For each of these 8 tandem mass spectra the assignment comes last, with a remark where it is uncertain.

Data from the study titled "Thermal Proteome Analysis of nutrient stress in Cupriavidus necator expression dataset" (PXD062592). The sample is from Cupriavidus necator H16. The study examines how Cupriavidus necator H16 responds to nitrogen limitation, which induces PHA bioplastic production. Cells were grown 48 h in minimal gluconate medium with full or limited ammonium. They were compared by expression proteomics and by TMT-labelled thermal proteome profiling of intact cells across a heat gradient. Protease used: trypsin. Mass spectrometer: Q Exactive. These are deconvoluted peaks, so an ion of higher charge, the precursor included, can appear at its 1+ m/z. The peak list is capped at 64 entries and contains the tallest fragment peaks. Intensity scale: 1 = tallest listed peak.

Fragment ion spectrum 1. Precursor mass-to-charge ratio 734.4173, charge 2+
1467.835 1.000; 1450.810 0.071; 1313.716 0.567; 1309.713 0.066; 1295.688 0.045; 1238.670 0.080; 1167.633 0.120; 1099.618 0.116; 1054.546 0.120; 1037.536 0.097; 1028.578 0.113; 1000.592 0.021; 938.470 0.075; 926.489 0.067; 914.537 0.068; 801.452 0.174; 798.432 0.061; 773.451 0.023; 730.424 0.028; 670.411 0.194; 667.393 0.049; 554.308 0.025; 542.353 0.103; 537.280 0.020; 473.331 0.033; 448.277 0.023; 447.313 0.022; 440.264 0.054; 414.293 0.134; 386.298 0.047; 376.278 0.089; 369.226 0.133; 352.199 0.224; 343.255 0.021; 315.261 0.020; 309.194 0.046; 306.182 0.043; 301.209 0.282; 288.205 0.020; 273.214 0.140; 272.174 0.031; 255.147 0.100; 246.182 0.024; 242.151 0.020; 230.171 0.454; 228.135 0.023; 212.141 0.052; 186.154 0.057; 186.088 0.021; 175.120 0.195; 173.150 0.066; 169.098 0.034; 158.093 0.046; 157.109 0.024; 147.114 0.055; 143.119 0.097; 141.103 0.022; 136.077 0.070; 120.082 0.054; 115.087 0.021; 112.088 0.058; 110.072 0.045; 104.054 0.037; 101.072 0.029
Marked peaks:
175.120 → y1 +R
272.174 → y2 +P
369.226 → y3 +P
440.264 → y4 +A
554.308 → y5 +N
667.393 → y6 +L
798.432 → y7 +M
926.489 → y8 +Q
1054.546 → y9 +Q
1167.633 → y10 +I
301.209 → b1 +[TMT6plex]-A
414.293 → b2 +I
542.353 → b3 +Q
670.411 → b4 +Q
801.452 → b5 +M
914.537 → b6 +L
1028.578 → b7 +N
1099.618 → b8 +A
157.109 → y1-H2O
158.093 → y1-NH3
255.147 → y2-NH3
352.199 → y3-NH3
537.280 → y5-NH3
273.214 → a1
386.298 → a2
1000.592 → a7
1467.835 → precursor
141.103 → int. AP-CO
169.098 → int. AP
186.088 → int. NA
228.135 → int. LN
242.151 → int. IQ
101.072 → Q immonium
104.054 → M immonium
112.088 → R-NH3 immonium
230.171 → cleaved tag
Shortlist: {"[TMT6plex]-AIQQMLNAPPR": "high, 99%"}
Mods: a TMT 6/10/11-plex tag on the N-terminus
Chemical formula: C61[13C]4H111N18[15N]O17S
Theoretical neutral mass: 1466.8231 Da
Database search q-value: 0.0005
Taxon: Cupriavidus necator

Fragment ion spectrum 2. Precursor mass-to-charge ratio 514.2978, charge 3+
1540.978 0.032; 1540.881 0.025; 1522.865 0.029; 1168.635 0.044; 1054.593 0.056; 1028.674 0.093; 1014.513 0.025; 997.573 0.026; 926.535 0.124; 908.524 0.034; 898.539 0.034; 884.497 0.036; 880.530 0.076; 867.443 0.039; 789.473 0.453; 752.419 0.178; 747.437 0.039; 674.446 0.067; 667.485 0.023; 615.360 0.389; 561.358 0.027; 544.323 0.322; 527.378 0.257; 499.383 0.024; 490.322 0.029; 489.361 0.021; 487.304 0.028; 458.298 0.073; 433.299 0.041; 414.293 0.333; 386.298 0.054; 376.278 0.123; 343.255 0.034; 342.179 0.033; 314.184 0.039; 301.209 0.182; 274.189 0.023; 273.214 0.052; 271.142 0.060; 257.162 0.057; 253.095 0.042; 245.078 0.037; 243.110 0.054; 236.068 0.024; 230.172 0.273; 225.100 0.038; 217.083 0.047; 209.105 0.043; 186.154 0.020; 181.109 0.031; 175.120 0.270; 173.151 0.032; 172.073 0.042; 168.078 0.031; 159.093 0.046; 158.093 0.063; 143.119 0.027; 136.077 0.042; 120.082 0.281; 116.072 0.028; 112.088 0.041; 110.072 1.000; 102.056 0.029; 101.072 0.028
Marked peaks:
175.120 → y1 +R
274.189 → y2 +V
487.304 → y4 +NV
544.323 → y5 +G
615.360 → y6 +A
752.419 → y7 +H
867.443 → y8 +D
1014.513 → y9 +F
301.209 → b1 +[TMT6plex]-A
414.293 → b2 +I
527.378 → b3 +L
674.446 → b4 +F
789.473 → b5 +D
926.535 → b6 +H
997.573 → b7 +A
1054.593 → b8 +G
1168.635 → b9 +N
158.093 → y1-NH3
257.162 → y2-NH3
908.524 → b6-H2O
273.214 → a1
386.298 → a2
499.383 → a3
898.539 → a6
1540.881 → precursor
172.073 → int. GN
181.109 → int. HA-CO
209.105 → int. HA
225.100 → int. DH-CO
243.110 → int. AGN
253.095 → int. DH
271.142 → int. GNV
342.179 → int. AGNV
110.072 → H immonium
112.088 → R-NH3 immonium
120.082 → F immonium
230.172 → cleaved tag
Shortlist: {"[TMT6plex]-AILFDHAGNVVR": "high, 99%"}
Mods: a TMT 6/10/11-plex tag on the N-terminus
Chemical formula: C67[13C]4H114N19[15N]O18
Theoretical neutral mass: 1539.8725 Da
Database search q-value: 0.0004
Taxon: Cupriavidus necator

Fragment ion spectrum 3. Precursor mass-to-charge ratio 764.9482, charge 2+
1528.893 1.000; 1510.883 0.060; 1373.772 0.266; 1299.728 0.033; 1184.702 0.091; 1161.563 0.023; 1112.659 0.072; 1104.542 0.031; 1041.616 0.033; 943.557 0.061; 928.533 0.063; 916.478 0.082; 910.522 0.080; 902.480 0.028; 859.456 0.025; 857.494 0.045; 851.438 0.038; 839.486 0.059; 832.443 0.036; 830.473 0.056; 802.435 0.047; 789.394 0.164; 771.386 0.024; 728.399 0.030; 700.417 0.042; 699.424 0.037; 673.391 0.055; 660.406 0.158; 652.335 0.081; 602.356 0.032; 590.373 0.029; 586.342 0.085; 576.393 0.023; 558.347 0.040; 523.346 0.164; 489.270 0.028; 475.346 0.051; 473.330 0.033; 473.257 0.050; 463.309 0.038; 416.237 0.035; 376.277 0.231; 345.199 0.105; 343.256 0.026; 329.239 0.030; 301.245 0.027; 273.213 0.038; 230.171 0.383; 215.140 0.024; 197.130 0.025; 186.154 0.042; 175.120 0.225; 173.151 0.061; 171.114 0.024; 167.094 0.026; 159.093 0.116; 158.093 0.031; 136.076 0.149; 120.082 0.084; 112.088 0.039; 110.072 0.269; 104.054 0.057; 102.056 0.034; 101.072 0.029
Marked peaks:
175.120 → y1 +R
830.473 → y8
943.557 → y9 +L
1184.702 → y12 +AGL
345.199 → b1 +[TMT6plex]-D
416.237 → b2 +A
473.257 → b3 +G
586.342 → b4 +L
699.424 → b5 +L
857.494 → b7 +GT
928.533 → b8 +A
1041.616 → b9 +L
1112.659 → b10 +A
158.093 → y1-NH3
839.486 → b7-H2O
910.522 → b8-H2O
558.347 → a4
1528.893 → precursor
102.056 → E immonium
112.088 → R-NH3 immonium
230.171 → cleaved tag
Shortlist: {"[TMT6plex]-DAGLLGTALALER": "high, 99%"}
Mods: a TMT 6/10/11-plex tag on the N-terminus
Chemical formula: C64[13C]4H118N17[15N]O21
Theoretical neutral mass: 1527.8823 Da
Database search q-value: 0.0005

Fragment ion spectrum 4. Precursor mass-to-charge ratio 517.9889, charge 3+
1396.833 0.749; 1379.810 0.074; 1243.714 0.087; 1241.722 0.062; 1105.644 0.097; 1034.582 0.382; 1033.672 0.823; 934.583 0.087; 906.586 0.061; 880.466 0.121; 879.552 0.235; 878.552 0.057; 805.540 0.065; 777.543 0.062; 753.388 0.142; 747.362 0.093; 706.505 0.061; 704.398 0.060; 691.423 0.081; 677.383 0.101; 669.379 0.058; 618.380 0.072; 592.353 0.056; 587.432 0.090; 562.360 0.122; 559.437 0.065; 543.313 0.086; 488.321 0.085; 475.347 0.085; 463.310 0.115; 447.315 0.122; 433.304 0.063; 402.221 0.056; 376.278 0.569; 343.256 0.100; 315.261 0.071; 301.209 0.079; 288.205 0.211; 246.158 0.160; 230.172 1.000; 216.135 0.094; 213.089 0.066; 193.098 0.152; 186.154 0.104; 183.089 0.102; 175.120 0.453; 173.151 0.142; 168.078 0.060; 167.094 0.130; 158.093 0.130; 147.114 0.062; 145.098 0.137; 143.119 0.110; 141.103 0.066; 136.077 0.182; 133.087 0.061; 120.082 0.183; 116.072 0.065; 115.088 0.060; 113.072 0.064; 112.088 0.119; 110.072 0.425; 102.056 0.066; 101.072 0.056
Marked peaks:
376.278 → y1 +K[TMT6plex]
447.315 → y2 +A
618.380 → y4 +GN
587.432 → b1 +[TMT6plex]-K[TMT6plex]
805.540 → b3 +FA
934.583 → b4 +E
1105.644 → b6 +GN
559.437 → a1
706.505 → a2
777.543 → a3
906.586 → a4
102.056 → E immonium
120.082 → F immonium
230.172 → cleaved tag
Shortlist: {"[TMT6plex]-K[TMT6plex]FAEGNAK[TMT6plex]": "fairly high, 90%"}
Mods: a TMT 6/10/11-plex tag on the N-terminus, a TMT 6/10/11-plex tag on K1 and a TMT 6/10/11-plex tag on K8
Chemical formula: C62[13C]12H121N14[15N]3O18
Theoretical neutral mass: 1550.9389 Da
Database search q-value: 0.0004

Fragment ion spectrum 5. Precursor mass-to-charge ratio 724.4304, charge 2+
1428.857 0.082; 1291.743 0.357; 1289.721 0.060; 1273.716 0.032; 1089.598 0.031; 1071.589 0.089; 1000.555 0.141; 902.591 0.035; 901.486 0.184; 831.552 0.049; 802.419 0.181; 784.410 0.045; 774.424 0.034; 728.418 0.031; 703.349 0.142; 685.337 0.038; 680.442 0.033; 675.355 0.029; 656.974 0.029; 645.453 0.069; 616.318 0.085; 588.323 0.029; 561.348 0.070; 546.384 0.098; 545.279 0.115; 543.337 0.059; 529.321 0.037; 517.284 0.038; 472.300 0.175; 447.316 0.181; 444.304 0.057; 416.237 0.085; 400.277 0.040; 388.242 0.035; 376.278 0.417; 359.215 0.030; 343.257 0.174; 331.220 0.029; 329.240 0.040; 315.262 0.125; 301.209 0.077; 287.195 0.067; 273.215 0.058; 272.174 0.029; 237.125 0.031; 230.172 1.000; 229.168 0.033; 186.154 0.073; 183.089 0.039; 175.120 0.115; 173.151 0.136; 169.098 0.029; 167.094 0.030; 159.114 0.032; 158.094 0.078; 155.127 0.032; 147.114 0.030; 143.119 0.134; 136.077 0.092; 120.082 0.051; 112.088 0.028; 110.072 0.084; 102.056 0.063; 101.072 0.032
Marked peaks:
376.278 → y1 +K[TMT6plex]
287.195 → b1 +[TMT6plex]-G
400.277 → b2 +L
230.172 → cleaved tag
Shortlist: {"[TMT6plex]-GLSTAGAAVDK[TMT6plex]": "low, 50%", "[TMT6plex]-LTAEIENAK[TMT6plex] via the M+1 peak": "very low, 10%"}

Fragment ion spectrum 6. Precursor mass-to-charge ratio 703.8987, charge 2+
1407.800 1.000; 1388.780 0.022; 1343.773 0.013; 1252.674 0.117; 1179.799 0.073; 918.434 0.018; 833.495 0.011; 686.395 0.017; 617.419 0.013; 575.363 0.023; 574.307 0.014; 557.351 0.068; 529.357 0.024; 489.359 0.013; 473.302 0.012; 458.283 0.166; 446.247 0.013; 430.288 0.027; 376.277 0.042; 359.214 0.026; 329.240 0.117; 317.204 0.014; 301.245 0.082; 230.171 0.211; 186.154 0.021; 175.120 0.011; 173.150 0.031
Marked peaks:
376.277 → y1 +K[TMT6plex]
489.359 → y2 +L
617.419 → y4 +GA
833.495 → y6 +ES
317.204 → b1 +[TMT6plex]-S
446.247 → b2 +E
574.307 → b3 +Q
918.434 → b7
230.171 → cleaved tag
Shortlist: {"[TMT6plex]-SEQESGALK[TMT6plex]": "fairly high, 90%"}
Mods: a TMT 6/10/11-plex tag on the N-terminus and a TMT 6/10/11-plex tag on K9
Chemical formula: C54[13C]8H105N13[15N]2O21
Theoretical neutral mass: 1405.7819 Da
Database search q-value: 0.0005

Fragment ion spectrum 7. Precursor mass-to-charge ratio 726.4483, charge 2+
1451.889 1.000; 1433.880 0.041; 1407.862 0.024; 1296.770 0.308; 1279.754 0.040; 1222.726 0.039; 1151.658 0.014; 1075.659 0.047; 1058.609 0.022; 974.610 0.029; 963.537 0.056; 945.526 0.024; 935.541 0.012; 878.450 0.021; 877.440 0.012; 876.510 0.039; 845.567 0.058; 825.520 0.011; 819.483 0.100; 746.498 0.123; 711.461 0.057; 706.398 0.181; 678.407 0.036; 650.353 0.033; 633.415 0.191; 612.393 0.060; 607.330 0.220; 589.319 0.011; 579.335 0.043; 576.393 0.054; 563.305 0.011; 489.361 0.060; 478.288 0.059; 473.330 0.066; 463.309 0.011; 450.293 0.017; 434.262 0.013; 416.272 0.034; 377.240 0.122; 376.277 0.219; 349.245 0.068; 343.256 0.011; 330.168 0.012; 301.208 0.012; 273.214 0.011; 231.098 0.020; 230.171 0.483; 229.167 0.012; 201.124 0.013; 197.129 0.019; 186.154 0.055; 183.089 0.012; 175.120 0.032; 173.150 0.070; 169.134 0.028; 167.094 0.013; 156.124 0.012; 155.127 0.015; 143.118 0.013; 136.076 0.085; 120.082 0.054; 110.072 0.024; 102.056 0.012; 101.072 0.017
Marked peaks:
376.277 → y1 +K[TMT6plex]
489.361 → y2 +I
576.393 → y3 +S
633.415 → y4 +G
746.498 → y5 +I
845.567 → y6 +V
974.610 → y7 +E
1075.659 → y8 +T
377.240 → b1 +[TMT6plex]-F
478.288 → b2 +T
607.330 → b3 +E
706.398 → b4 +V
819.483 → b5 +I
876.510 → b6 +G
963.537 → b7 +S
589.319 → b3-H2O
945.526 → b7-H2O
1058.609 → b8-H2O
349.245 → a1
450.293 → a2
579.335 → a3
678.407 → a4
935.541 → a7
1451.889 → precursor
330.168 → int. TEV
102.056 → E immonium
120.082 → F immonium
230.171 → cleaved tag
Shortlist: {"[TMT6plex]-FTEVIGSIK[TMT6plex]": "high, 99%"}
Mods: a TMT 6/10/11-plex tag on the N-terminus and a TMT 6/10/11-plex tag on K9
Chemical formula: C62[13C]8H116N12[15N]2O18
Theoretical neutral mass: 1450.8801 Da
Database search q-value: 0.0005
Taxon: Cupriavidus necator

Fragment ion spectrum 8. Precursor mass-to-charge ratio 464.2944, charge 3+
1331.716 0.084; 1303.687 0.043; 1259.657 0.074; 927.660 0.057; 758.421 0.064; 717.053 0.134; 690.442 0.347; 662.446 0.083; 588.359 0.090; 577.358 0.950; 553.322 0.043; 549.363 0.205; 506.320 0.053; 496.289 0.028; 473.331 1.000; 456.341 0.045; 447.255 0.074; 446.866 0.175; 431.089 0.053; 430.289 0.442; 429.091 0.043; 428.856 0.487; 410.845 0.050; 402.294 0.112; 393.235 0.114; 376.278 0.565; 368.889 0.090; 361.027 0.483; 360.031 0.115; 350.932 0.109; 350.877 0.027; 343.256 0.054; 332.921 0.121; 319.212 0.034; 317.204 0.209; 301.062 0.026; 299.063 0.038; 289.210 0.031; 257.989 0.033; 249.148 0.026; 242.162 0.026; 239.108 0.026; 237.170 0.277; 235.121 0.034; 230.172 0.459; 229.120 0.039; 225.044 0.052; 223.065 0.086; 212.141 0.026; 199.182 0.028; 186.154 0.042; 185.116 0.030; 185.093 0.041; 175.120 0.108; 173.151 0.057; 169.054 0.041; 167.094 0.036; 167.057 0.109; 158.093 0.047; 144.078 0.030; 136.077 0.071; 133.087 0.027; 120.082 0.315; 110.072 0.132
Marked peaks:
376.278 → y1 +K[TMT6plex]
473.331 → y2 +P
237.170 → y2++
588.359 → y3 +D
317.204 → b1 +[TMT6plex]-S
430.289 → b2 +L
577.358 → b3 +F
690.442 → b4 +I
289.210 → a1
402.294 → a2
549.363 → a3
662.446 → a4
229.120 → int. ID
120.082 → F immonium
230.172 → cleaved tag
Shortlist: {"[TMT6plex]-SLFIIDPK[TMT6plex]": "high, 99%"}
Mods: a TMT 6/10/11-plex tag on the N-terminus and a TMT 6/10/11-plex tag on K8
Chemical formula: C61[13C]8H113N11[15N]2O16
Theoretical neutral mass: 1389.8637 Da
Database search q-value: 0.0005
Taxon: Cupriavidus necator